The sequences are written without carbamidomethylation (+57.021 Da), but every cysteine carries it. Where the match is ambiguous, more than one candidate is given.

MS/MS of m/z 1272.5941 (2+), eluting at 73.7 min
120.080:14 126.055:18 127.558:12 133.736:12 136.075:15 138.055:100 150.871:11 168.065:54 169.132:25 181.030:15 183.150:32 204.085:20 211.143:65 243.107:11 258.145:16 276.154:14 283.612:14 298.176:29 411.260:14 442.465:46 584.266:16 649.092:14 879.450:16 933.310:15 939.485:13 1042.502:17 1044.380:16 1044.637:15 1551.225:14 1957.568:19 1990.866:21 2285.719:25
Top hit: LPVTGNDEITDMSEYFNQTIEK (prob. 90%)
Monoisotopic mass: 2543.1737 Da; Share of listed intensity explained: 36%; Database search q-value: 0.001; Neutral mass: 2543.174 Da; Order not shown by the fragments: L1-P2, V3-T4, G5-I9, T10-E14, F16-I20, E21-K22
Ion assignments: 120.080 F immonium, 136.075 Y immonium, 183.150 a2, 211.143 b2, 258.145 y2-H2O, 276.154 y2, 298.176 internal PVT, 411.260 b4, 584.266 internal PVTGND, 879.450 y7, 939.485 b9, 1042.502 y8

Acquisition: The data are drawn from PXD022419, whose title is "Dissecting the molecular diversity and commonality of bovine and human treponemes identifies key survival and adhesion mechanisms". The sample: material: cell pellet. Proteolysis was carried out with trypsin. MS/MS acquired on Q Exactive.